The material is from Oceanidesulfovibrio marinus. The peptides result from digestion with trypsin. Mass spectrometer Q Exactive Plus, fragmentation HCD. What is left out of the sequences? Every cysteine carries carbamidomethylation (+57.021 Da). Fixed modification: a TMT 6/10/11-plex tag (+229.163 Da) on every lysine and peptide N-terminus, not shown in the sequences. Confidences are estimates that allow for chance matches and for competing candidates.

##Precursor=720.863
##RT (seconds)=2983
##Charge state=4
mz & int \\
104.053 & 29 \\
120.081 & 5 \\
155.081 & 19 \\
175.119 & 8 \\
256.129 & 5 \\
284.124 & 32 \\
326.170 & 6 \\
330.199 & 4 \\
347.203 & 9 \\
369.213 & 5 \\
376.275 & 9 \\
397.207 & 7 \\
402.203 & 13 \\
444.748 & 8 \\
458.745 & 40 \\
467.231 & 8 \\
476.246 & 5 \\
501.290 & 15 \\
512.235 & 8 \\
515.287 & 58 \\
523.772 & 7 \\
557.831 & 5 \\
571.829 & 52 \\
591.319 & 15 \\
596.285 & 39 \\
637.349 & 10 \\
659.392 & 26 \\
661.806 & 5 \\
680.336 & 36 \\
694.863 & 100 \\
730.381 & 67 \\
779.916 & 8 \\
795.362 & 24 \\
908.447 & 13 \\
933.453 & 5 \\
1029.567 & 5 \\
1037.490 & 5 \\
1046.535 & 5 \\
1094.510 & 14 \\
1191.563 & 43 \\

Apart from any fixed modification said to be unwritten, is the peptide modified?
No, nothing to report.

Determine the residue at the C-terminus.
R = arginine.

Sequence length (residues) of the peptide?
Its length is 24 residues.

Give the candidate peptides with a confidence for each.
HSHPDLILMDAVMPGEIDGFEATR - firm, 99%

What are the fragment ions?
175.119 y1
347.203 y3
476.246 y4
680.336 y6
795.362 y7
908.447 y8
1037.490 y9
1094.510 y10
1191.563 y11
596.285 y11++
661.806 y12++
591.319 b3
402.203 b5++
458.745 b6++
1029.567 b7
515.287 b7++
571.829 b8++
637.349 b9++
694.863 b10++
730.381 b11++
779.916 b12++
155.081 internal-PG
284.124 internal-PGE
326.170 internal-PDL
397.207 internal-PGEI
512.235 internal-PGEID
104.053 Imm-M
120.081 Imm-F

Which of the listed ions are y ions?
y1, y3, y4, y6, y7, y8, y9, y10, y11 and y12.

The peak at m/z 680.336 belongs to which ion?
The peak at m/z 680.336 comes from y6, that is, the last 6 residues (GFEATR), charge 1+.

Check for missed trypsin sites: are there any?
The peptide contains none.